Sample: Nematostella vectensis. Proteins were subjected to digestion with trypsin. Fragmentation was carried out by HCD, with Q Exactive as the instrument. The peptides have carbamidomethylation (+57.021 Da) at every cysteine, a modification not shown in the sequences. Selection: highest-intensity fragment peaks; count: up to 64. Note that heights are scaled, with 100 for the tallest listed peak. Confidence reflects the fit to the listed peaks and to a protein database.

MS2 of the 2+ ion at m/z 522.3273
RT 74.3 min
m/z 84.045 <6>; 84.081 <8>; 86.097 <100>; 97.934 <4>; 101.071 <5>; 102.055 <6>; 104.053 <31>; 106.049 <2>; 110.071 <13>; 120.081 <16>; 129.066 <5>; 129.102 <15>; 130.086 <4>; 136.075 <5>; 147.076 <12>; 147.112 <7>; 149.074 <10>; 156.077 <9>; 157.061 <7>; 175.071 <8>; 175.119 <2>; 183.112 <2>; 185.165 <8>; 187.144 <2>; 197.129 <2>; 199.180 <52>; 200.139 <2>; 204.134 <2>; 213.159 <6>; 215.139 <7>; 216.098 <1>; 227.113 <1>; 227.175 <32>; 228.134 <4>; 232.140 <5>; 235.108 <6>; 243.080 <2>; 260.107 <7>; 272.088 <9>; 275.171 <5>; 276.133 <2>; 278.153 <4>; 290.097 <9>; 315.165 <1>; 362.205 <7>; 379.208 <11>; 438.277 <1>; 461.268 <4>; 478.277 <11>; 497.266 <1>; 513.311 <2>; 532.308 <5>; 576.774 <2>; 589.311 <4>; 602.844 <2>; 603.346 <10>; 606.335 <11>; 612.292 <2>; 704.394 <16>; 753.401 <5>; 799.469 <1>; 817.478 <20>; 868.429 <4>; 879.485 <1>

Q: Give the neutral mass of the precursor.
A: Evaluating 2 × (m/z − 1.00728) gives 1042.640 Da.

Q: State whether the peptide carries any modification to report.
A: No.

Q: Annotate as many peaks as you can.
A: 147.112 [y1 +K]; 204.134 [y2 +G]; 275.171 [y3 +A]; 362.205 [y4 +S]; 461.268 [y5 +V]; 532.308 [y6 +A]; 603.346 [y7 +A]; 704.394 [y8 +T]; 817.478 [y9 +L]; 227.175 [b2 +LL]; 129.102 [y1-H2O]; 130.086 [y1-NH3]; 799.469 [y9-H2O]; 199.180 [a2]; 101.071 [int AG-CO]; 129.066 [int AG]; 187.144 [int LT-CO]; 197.129 [int LT-H2O]; 215.139 [int LT]; 216.098 [int SAG]; 315.165 [int VSAG]; 84.081 [imm. K-NH3]; 86.097 [imm. L/I]

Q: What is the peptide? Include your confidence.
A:
- LLLTAAVSAGK (99%)